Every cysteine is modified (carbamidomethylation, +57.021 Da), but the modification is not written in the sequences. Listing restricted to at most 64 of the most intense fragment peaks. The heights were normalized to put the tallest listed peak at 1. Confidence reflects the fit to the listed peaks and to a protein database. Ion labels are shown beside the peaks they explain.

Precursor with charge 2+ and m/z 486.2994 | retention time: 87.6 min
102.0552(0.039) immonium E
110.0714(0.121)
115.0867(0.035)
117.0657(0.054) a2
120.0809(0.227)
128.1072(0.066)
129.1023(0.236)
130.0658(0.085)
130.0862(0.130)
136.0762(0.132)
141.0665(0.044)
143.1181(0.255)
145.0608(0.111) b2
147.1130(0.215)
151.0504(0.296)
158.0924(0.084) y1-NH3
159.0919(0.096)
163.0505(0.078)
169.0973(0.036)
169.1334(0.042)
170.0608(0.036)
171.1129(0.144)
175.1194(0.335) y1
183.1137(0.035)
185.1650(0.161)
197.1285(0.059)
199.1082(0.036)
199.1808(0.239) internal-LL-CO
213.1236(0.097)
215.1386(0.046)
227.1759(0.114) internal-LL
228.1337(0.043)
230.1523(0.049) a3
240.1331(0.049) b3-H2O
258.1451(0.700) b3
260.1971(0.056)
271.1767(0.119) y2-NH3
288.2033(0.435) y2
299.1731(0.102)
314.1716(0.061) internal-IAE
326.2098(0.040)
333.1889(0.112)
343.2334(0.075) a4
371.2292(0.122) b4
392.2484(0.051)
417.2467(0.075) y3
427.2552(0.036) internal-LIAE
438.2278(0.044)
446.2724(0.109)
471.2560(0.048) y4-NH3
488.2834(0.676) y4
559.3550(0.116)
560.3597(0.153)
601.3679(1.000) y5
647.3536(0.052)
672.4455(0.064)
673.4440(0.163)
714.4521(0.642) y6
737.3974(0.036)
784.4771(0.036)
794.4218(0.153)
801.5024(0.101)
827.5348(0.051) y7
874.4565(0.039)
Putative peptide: SGLLIAEIR
Match confidence: 99%
Mods: none
Molecular formula: C43H78N12O13
Explained intensity: 55%
Protein: Ig-like domain-containing protein (A0A8R2LZ63)
Position in protein: 191-199
Observed mass: 970.584 Da
Stretches of unproven order: S1-G2
Probably co-isolated: GLQLILGTR, 2+, precursor 485.81. Ions: b2 171.1129, b3 299.1731, y3 333.1889, y4 446.2724, y5 559.3550, y6 672.4455

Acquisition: The biological material was derived from Bombyx mori. The sample: material: whole animal; time: egg, freshly laid (white); stage: egg. The proteins had been digested by trypsin. The instrument was Orbitrap Exploris 480, and the fragmentation method was HCD.